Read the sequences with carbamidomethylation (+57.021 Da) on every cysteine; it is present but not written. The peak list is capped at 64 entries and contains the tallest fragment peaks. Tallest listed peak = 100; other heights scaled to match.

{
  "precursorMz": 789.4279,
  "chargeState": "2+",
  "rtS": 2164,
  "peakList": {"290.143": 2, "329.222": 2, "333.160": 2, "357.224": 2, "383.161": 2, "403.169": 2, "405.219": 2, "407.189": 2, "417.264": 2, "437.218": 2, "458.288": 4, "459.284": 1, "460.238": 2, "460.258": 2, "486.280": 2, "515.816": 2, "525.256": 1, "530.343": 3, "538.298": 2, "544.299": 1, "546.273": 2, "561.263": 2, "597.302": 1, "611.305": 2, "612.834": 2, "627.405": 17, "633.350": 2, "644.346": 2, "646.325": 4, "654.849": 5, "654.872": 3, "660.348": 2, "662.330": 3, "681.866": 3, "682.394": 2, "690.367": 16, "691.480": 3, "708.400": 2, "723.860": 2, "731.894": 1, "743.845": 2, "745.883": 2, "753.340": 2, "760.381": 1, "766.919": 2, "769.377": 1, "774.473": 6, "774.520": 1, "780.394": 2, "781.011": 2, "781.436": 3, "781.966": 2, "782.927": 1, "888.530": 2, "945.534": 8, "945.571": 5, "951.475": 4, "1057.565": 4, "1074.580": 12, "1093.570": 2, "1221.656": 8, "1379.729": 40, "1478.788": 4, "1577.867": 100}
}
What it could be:
#1 VVASFEGNFPNRIK (secure)
Modified residues: none
Formula: C72H112N20O20
Precursor error: +3.2 ppm
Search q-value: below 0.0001
Order not shown by the fragments: N11-K14
Fragment ions:
530.343: y4
627.405: y5
774.473: y6
888.530: y7
945.534: y8
1074.580: y9
1221.656: y10
654.849: y11++
1379.729: y12
690.367: y12++
1478.788: y13
357.224: b4
951.475: b9
1057.565: y9-NH3
646.325: y11-NH3++
681.866: y12-NH3++
486.280: b5-H2O
329.222: a4
1577.867: precursor
405.219: internal-VASF

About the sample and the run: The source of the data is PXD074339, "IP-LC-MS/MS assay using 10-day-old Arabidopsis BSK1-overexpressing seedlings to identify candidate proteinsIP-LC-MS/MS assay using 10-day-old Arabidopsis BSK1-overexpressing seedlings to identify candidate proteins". Source species: Arabidopsis thaliana. Conditions of this sample: material: seedlings; time: 10 days; extract: anti-GFP immunoprecipitation. Protease for the digest: trypsin. Fragmentation: CID; instrument: timsTOF Pro.